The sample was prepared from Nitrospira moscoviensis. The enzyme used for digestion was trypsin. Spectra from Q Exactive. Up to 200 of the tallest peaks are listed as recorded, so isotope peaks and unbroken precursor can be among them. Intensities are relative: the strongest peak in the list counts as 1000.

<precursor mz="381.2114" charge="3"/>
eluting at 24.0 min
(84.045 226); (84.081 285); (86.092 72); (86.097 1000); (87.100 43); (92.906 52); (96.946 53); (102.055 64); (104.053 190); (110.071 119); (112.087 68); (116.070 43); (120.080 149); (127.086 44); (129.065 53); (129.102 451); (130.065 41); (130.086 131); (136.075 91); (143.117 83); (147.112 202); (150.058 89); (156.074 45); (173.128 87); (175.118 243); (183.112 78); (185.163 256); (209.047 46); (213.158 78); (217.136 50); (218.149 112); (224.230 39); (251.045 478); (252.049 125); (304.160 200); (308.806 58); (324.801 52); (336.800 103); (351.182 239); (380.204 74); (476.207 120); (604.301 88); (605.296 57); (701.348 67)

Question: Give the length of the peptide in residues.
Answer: Its length is 10 residues.

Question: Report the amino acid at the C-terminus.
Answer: Arginine (R)

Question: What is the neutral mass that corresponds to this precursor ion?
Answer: 1140.612 Da, which is the difference m/z − 1.00728 multiplied by 3.

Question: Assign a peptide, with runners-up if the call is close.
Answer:
#1 LVIDPKGDER	near certain, 99%

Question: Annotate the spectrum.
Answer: 84.045 Imm-E-H2O, 84.081 Imm-K-NH3, 86.097 Imm-L/I, 87.100 Imm-L/I 13C, 102.055 Imm-E, 112.087 Imm-R-NH3, 175.118 y1+, 185.163 a2+, 213.158 b2+, 304.160 y2+, 351.182 y6++, 476.207 y4+, 604.301 y5+, 701.348 y6+

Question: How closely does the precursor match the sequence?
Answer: By calculation the m/z is 381.2119, which means an error of -1.3 ppm.

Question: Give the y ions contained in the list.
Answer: y1, y2, y4, y5 and y6.

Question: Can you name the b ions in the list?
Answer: b2.

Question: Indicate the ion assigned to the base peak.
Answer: The identity of the m/z 86.097 peak is Imm-L/I: the immonium ion of leucine or isoleucine.